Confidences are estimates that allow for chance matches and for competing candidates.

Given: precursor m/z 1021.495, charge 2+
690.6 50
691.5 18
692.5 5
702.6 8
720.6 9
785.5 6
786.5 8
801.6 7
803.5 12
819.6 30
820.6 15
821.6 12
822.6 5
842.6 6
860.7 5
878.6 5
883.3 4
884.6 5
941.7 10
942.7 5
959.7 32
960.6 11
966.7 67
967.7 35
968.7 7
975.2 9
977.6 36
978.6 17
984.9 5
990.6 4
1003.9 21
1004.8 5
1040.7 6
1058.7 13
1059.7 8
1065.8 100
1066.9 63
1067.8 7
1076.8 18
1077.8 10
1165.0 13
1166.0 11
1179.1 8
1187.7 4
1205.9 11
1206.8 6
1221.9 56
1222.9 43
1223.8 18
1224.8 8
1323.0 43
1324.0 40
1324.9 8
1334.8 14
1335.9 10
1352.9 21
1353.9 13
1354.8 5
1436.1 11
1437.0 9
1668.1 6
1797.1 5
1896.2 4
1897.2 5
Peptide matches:
#1 EMDSGSLTGVVFEPFAEVK [near certain, 99%]
Modified residues: none
Share of listed intensity explained: 86%
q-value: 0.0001
Source protein: Ferritin (SELMODRAFT_140576, D8QRS9)
Protein positions: 21-39
Species: Selaginella moellendorffii
Measured neutral mass: 2040.975 Da
Residues the ladder does not order: E1-S6, P14-A16, V18-K19
Peak annotations: y6+ = 690.6 | y6+ isotope = 691.5 | b7-H2O+ = 702.6 | b7+ = 720.6 | y7-H2O+ = 801.6 | b8-H2O+ = 803.5 | y7+ = 819.6 | y7+ isotope = 820.6 | b8+ = 821.6 | b8+ isotope = 822.6 | b9-H2O+ = 860.7 | b9+ = 878.6 | b10-H2O+ = 959.7 | b10-H2O+ isotope = 960.6 | y8+ = 966.7 | y8+ isotope = 967.7 | b10+ = 977.6 | b10+ isotope = 978.6 | b11-H2O+ = 1058.7 | b11-H2O+ isotope = 1059.7 | y9+ = 1065.8 | y9+ isotope = 1066.9 | b11+ = 1076.8 | b11+ isotope = 1077.8 | y10+ = 1165.0 | y10+ isotope = 1166.0 | b12-H2O+ = 1205.9 | b12-H2O+ isotope = 1206.8 | y11+ = 1221.9 | y11+ isotope = 1222.9 | b12+ = 1223.8 | b12+ isotope = 1224.8 | y12+ = 1323.0 | y12+ isotope = 1324.0 | b13-H2O+ = 1334.8 | b13-H2O+ isotope = 1335.9 | b13+ = 1352.9 | b13+ isotope = 1353.9 | y13+ = 1436.1 | y13+ isotope = 1437.0 | b16+ = 1668.1 | b17+ = 1797.1

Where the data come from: The material is from Selaginella moellendorffii. Native extract in Tris/NaCl/NP40 buffer; SEC or triple-column ion exchange (PolyWax, PolyWax, PolyCAT) HPLC fractionation; SP3 or ultrafiltration buffer exchange, reduction/alkylation, trypsin digest, C18 desalting; 75 min data-dependent LC-MS/MS on Orbitrap Fusion/Lumos. Sample conditions: run type: fraction series; material: green tissue; extract: native protein extract, size exclusion chromatography; fraction: SEC fraction 20. Proteolytic enzyme: trypsin. Run on Orbitrap Fusion Lumos. MS2 resolution: low (0.5 m/z tolerance).